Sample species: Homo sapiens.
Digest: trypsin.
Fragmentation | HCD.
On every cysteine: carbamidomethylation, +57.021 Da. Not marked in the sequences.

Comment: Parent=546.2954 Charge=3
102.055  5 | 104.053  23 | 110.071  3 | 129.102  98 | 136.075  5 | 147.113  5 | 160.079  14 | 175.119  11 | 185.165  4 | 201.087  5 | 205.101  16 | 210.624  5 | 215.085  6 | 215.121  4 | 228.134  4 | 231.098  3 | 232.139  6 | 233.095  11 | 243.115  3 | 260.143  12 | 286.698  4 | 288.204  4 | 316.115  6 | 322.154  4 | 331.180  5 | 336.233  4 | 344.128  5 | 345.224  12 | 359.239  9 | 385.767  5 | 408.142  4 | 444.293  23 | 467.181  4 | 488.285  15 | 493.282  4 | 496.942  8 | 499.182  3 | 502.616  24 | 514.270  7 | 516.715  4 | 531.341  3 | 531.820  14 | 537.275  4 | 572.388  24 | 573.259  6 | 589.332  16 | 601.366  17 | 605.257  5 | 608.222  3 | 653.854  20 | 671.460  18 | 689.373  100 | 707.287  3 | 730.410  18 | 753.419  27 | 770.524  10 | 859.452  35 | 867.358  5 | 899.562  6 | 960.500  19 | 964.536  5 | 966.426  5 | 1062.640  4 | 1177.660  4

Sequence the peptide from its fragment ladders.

Precursor m/z 546.2954 at 3+ works out to 1635.864 Da neutral mass.

Starting from water plus a proton (19.018), the y series reads from the C-terminus:
y1 175.119: +156.101 = R
y2 232.139: +57.020 = G
y3 345.224: +113.085 = L/I
y4 444.293: +99.069 = V
y5 572.388: +128.095 = K
y6 671.460: +99.072 = V
y7 770.524: +99.064 = V
y8 899.562: +129.038 = E
y9 1062.640: +163.078 = Y
y10 1177.660: +115.020 = D
Beyond the last y ion, up to the whole peptide (MH+): 459.21 = an unassigned stretch

Here is the b series, read from the N-terminus and starting from a proton (1.007):
b2 260.143: +259.136 = tentatively K + M, order unknown
b3 331.180: +71.037 = A
b 867.358: +536.178 = an unassigned stretch
b 966.426: +99.068 = V

Between the cleavages of b 331.180 and y 1177.660, by the precursor mass: 129.04 = E

The steps fix (259.136 Da)AEDYEVVKVLGR, where a mass stands for residues that they leave open. L = Leu or Ile.

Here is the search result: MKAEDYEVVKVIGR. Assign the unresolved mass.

MK accounts for the 259.136 gap (calc. 259.135).
The whole peptide comes to 1635.865 Da, against 1635.864 measured.

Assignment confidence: near certain, 99%
Ions assigned: y1 at 175.119, y2 at 232.139, y3 at 345.224, y4 at 444.293, y5 at 572.388, y5^2 at 286.698, y6 at 671.460, y6^2 at 336.233, y7 at 770.524, y7^2 at 385.767, y8 at 899.562, y9 at 1062.640, y9^2 at 531.820, y10 at 1177.660, y10^2 at 589.332, y11^2 at 653.854, y12^2 at 689.373, y13^2 at 753.419, y13^3 at 502.616, b2 at 260.143, b3 at 331.180, b7 at 867.358, b8 at 966.426, b2-17 at 243.115, int(AE) at 201.087, int(AED) at 316.115, int(EDY) at 408.142, immonium E at 102.055, immonium M at 104.053, immonium Y at 136.075
Another precursor seems to contribute: MTEELEALR (2+), giving b2 at 233.095, y2 at 288.204, y3 at 359.239, y4 at 488.285, y5 at 601.366, y6 at 730.410, y7 at 859.452, y8 at 960.500